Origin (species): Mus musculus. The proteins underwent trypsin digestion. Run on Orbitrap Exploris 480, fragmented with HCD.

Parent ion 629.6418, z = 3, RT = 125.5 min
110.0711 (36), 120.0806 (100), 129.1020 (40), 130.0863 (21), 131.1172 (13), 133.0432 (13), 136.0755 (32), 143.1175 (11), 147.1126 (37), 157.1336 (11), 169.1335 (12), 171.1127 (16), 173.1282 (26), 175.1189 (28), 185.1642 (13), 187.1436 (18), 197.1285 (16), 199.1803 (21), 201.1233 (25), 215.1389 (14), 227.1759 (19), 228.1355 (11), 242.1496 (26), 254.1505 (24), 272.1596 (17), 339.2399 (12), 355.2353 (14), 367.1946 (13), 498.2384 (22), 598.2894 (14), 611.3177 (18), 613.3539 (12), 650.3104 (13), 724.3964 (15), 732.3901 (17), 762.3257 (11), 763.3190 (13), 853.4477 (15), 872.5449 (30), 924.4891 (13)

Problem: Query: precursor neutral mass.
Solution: The expression (m/z − 1.00728) × 3 evaluates to 1885.904 Da.

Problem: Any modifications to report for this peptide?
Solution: Modifications to report: none.

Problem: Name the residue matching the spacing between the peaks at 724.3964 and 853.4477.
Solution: The separation is 129.0513, consistent with glutamate (E) at residue mass 129.0426.

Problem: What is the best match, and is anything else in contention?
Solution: QQLNNMSFAEIIMGYK
Estimated confidence: high, 99%
Close rivals: none found

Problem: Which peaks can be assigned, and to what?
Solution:
* 120.0806 = immonium F
* 129.1020 = y1-H2O
* 147.1126 = y1
* 136.0755 = immonium Y
* 498.2384 = y4
* 130.0863 = y1-NH3
* 611.3177 = y5
* 853.4477 = y7
* 724.3964 = y6
* 598.2894 = b5
* 367.1946 = y3
* 924.4891 = y8

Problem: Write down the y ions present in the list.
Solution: y1, y3, y4, y5, y6, y7 and y8.

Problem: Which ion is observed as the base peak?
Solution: The ion immonium F gives the peak at m/z 120.0806; it corresponds to the immonium ion of phenylalanine.

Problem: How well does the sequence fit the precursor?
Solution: The calculated value is m/z 629.6428, and the resulting error is -1.6 ppm.